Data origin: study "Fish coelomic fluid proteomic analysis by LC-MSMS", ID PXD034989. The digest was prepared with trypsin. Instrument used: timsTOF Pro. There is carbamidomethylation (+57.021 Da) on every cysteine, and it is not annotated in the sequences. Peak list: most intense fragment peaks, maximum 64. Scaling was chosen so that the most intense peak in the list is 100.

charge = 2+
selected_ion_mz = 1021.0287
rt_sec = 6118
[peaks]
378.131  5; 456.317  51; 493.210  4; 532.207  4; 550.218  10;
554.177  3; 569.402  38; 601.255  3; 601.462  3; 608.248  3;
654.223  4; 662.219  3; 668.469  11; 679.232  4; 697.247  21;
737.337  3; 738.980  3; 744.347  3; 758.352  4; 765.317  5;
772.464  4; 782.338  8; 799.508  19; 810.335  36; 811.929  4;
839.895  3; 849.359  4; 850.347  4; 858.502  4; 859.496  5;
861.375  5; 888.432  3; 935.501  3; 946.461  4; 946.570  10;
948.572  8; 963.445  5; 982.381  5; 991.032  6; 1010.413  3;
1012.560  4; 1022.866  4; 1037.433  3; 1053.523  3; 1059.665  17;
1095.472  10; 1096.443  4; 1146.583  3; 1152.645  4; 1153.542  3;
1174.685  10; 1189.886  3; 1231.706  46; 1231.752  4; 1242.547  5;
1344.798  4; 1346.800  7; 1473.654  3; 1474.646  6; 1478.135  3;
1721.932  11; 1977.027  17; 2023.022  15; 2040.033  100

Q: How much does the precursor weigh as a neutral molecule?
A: The neutral mass is 2040.043 Da, from (m/z − 1.00728) × 2.

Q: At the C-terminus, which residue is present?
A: Lysine [K].

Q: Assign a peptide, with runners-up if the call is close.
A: DGFTEM(ox)LGDLFMVLPVIK
Conf.: 99%

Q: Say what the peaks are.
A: 456.317 y4 | 569.402 y5 | 668.469 y6 | 799.508 y7 | 946.570 y8 | 1059.665 y9 | 1174.685 y10 | 1231.706 y11 | 1344.798 y12 | 1721.932 y15 | 550.218 b5 | 697.247 b6 | 810.335 b7 | 982.381 b9 | 1095.472 b10 | 1242.547 b11 | 532.207 b5-H2O | 679.232 b6-H2O | 849.359 b8-H2O | 782.338 a7 | 378.131 internal-TEM(ox)

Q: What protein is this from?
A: Carboxylic ester hydrolase (A0A8C7VL57, Oncorhynchus mykiss), residues 492 to 509; number of other genes with the same peptide: 9.